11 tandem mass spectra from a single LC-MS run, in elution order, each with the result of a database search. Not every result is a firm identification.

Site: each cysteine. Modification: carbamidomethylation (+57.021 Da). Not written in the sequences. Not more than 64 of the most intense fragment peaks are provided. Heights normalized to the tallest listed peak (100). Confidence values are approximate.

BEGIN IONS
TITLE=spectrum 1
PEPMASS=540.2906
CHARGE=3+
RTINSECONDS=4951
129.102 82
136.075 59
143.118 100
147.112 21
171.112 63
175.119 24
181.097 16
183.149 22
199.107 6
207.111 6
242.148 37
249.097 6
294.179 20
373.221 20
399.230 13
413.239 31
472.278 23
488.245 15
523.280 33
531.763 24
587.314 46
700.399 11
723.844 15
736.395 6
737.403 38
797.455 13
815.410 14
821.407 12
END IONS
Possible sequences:
* AASQKYTAPLVDTPR isolated at M+1 (prob. 90%)
Intensity explained: 27%; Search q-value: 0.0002; Protein match: Outer membrane ferric siderophore receptor (PP_0861, Q88PI9); Residues: 62-76; Order taken from the database: A1-A8, T13-P14
Peak assignments: 136.075 is immonium Y | 587.314 is y5+ | 175.119 is y1+ | 373.221 is y3+ | 488.245 is y4+ | 399.230 is y7++ | 797.455 is y7+ | 821.407 is b8+ | 700.399 is y6+

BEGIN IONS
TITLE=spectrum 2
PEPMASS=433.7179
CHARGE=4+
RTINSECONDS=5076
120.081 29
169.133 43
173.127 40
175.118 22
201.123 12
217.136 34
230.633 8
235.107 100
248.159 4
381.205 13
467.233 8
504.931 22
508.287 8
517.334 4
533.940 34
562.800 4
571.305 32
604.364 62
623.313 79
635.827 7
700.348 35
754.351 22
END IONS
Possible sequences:
* MSLEEPGRLEEERR isolated at M+1 (prob. 99%)
Intensity explained: 30%; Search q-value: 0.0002; Protein match: DNA helicase II (uvrD, Q88C31); Residues: 587-600; Order taken from the database: P6-E11, E12-R13
Peak assignments: 700.348 is y11++ | 533.940 is y13+++ | 571.305 is y9++ | 175.118 is y1+ | 504.931 is y12+++ | 381.205 is y9+++ | 467.233 is y11+++ | 230.633 is y3++ | 635.827 is y10++ | 562.800 is y9-NH3++

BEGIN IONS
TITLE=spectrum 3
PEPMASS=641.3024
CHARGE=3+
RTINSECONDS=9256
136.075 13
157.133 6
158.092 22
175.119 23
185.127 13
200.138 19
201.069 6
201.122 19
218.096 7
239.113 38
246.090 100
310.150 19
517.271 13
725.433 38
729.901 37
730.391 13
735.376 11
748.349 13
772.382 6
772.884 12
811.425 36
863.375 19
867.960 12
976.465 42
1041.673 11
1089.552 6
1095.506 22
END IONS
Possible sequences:
* MNMPSQAAILDAHYMAR isolated at M+2 (prob. 90%)
Intensity explained: 49%; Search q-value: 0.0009; Protein match: Riboflavin biosynthesis protein RibD (ribD, Q88QH9); Residues: 1-17; Order taken from the database: M1-N2, P4-A8, A12-A16
Peak assignments: 246.090 is b2+ | 976.465 is y8+ | 175.119 is y1+ | 158.092 is y1-NH3+ | 863.375 is y7+ | 136.075 is immonium Y | 748.349 is y6+ | 185.127 is AI internal | 772.884 is y14++ 13C | 218.096 is a2+ | 772.382 is y14++ | 157.133 is AI-CO internal | 1089.552 is y9+

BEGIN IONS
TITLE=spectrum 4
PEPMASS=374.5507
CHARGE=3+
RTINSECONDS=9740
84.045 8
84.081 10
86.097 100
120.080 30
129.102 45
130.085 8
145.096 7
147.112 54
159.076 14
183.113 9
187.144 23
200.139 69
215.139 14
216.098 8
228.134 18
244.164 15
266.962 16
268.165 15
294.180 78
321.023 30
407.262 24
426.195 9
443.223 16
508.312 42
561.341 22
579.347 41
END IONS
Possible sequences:
* NLTGGVATLFK isolated at M+1 (prob. 99%)
Intensity explained: 86%; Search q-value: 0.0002; Order taken from the database: N1-L2, T3-G5
Peak assignments: 86.097 is immonium L/I | 294.180 is y2+ | 200.139 is a2+ | 147.112 is y1+ | 129.102 is y1-H2O+ | 508.312 is y4+ | 579.347 is y5+ | 120.080 is immonium F | 407.262 is y3+ | 187.144 is LT-CO internal | 561.341 is y5-H2O+ | 228.134 is b2+ | 443.223 is b5+ | 159.076 is TG internal | 215.139 is LT internal | 84.081 is immonium K-NH3 | 426.195 is b5-NH3+ | 130.085 is y1-NH3+ | 216.098 is TGG internal

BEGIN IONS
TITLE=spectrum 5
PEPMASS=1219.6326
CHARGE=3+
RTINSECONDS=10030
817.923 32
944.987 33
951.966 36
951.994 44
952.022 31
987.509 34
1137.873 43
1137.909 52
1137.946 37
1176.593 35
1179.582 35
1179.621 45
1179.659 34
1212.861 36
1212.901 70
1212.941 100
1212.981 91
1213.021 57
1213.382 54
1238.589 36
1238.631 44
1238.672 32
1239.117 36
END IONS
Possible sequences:
* VLNYRPALHDSEGLSIHAGNGEWLWRPLNNPK isolated at M+3 (prob. 30%)
* VLNYRPALHDSEGLSIHAGNGEWIWRPLNNPK isolated at M+3 (prob. 30%)
I/L variants: identical fragment masses.
Peak assignments (first sequence): 1212.941 is precursor-NH3+++ | 1179.621 is b10+ | 951.994 is b17++ | 987.509 is b18++ | 944.987 is y16++ | 817.923 is b15-H2O++

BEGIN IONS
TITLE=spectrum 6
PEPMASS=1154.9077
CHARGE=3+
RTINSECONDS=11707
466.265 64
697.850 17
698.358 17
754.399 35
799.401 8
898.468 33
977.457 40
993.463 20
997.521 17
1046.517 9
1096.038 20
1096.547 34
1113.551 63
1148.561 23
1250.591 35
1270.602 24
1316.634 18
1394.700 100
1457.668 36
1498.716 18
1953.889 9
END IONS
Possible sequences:
* SSVWELKTDSHPTIDAADLPYHVVAFDYGVK isolated at M+2 (prob. 90%)
Intensity explained: 70%; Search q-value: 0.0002; Protein match: Carbamoyl phosphate synthase small chain (carA, Q88DU5); Residues: 172-202; Order taken from the database: S1-D9, S10-H11, P12-D18, P20-H22, A25-D27, Y28-K31
Peak assignments: 1394.700 is y12+ | 466.265 is y4+ | 977.457 is b18++ | 754.399 is y13++ | 1096.547 is y20++ 13C | 898.468 is y8+ | 1270.602 is b11+ | 1148.561 is precursor-NH3+++ | 1096.038 is y20++ | 997.521 is y9+ | 698.358 is y12++ 13C | 697.850 is y12++ | 1046.517 is b9+ | 1953.889 is b18+ | 799.401 is y7+

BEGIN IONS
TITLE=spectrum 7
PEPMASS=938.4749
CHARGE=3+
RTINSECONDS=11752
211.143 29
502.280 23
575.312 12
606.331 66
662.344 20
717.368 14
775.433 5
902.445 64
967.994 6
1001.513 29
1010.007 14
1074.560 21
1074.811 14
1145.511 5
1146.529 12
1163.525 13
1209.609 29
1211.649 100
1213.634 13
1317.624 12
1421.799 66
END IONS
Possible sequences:
* QGAAIEFSGSSQPMPLPLVGQSQPVMR isolated at M+1 (prob. 90%)
Intensity explained: 71%; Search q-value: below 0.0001; Protein match: SPOR domain-containing protein (PP_5077, Q88CV3); Residues: 306-332; Order taken from the database: Q1-Q12, P13-M14, P15-L16, P17-L18, G20-Q23, P24-R27
Peak assignments: 1211.649 is y11+ | 1421.799 is y13+ | 606.331 is y11++ | 902.445 is y8+ | 211.143 is PL internal | 1001.513 is y9+ | 502.280 is y4+ | 1163.525 is b12+ | 967.994 is y18-NH3++ | 1145.511 is b12-H2O+

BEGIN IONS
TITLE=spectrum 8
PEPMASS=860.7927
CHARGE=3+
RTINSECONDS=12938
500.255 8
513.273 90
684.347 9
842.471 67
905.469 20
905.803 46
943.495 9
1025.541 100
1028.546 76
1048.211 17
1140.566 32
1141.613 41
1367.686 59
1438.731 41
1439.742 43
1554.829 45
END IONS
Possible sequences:
* SRLEIAATWLAGGLDPDKVTFYR isolated at M+1 (prob. 90%)
Intensity explained: 80%; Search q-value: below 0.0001; Protein match: Tryptophan--tRNA ligase (trpS, Q88NA1); Residues: 60-82; Order taken from the database: S1-T8, G12-L14, P16-R23
Peak assignments: 1025.541 is y8+ | 513.273 is y8++ | 1028.546 is b9+ | 842.471 is b8+ | 1367.686 is y12+ | 1554.829 is b15+ | 1439.742 is y13+ 13C | 1438.731 is y13+ | 1140.566 is y9+ | 684.347 is y12++

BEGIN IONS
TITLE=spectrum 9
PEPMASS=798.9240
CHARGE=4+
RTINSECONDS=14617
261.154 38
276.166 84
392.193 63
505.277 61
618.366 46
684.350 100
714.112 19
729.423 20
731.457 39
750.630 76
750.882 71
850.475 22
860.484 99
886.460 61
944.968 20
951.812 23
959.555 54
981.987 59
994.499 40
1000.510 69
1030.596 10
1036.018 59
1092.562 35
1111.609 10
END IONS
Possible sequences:
* AKAILDGVSKDFIVMSGDDPTAVELILMGGK isolated at M+2 (prob. 90%)
Intensity explained: 41%; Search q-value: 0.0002; Protein match: 4-hydroxy-tetrahydrodipicolinate synthase (dapA, Q88NH2); Residues: 173-203; Order taken from the database: A1-V14, M15-D19, P20-T21, G29-K31
Peak assignments: 860.484 is y8+ | 392.193 is y4+ | 505.277 is y5+ | 981.987 is b19++ | 959.555 is y9+ | 618.366 is y6+ | 731.457 is y7+ | 261.154 is y3+ | 729.423 is b14++ | 1030.596 is y10+

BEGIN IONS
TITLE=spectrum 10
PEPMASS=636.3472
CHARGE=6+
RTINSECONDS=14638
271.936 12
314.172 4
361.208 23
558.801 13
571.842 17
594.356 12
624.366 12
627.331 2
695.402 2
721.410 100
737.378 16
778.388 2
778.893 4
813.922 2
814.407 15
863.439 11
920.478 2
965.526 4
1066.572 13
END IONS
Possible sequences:
* AVLAELAELGGQISPSPKDAAANSELVITMLPAAAHVR isolated at M+2 (prob. 55%)
Peak assignments: 721.410 is y7+ | 361.208 is y7++ | 1066.572 is y10+ | 624.366 is y6+ | 314.172 is LAE internal | 965.526 is y9+

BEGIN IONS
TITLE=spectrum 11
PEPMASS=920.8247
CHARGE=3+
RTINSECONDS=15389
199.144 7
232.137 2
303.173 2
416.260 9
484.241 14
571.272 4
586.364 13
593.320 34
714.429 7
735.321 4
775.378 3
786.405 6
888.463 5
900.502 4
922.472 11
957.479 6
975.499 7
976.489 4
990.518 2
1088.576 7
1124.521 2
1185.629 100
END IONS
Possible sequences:
* VVVTGMGMLSP[+15.9949]LGTDVPSTWQGILAGR isolated at M+2 (prob. 65%)
* VVVTGMGM[+15.9949]LSPLGTDVPSTWQGILAGR isolated at M+2 (prob. 10%)
* VVVTGM[+15.9949]GMLSPLGTDVPSTWQGILAGR isolated at M+2 (prob. 10%)
Positional isomers that this scan does not fully resolve.
Protein match: 3-oxoacyl-[acyl-carrier-protein] synthase 2 (fabF, Q88LL4); Residues: 6-32
Peak assignments (first sequence): 1185.629 is y11+ | 593.320 is y11++ | 586.364 is y6+ | 416.260 is y4+ | 975.499 is b10+ | 199.144 is b2+ | 1088.576 is y10+ | 714.429 is y7+ | 957.479 is b10-H2O+ | 888.463 is b9+ | 900.502 is y8+ | 775.378 is b8+ | 232.137 is y2+ | 303.173 is y3+

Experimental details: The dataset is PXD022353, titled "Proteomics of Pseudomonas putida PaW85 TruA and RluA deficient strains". The specimen is from Pseudomonas putida KT2440. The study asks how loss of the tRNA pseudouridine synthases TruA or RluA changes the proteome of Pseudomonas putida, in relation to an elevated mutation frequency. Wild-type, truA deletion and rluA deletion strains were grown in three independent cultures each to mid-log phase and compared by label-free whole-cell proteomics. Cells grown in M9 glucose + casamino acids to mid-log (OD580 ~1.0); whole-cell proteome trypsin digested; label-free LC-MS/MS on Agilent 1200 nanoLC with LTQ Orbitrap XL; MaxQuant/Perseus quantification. The sample: strain: PaW85 (KT2440 isogenic); material: whole cells; genotype: rluA deletion; medium: M9 glucose + casamino acids; time: mid-log phase. Digestion protease: trypsin. Measured on LTQ Orbitrap XL.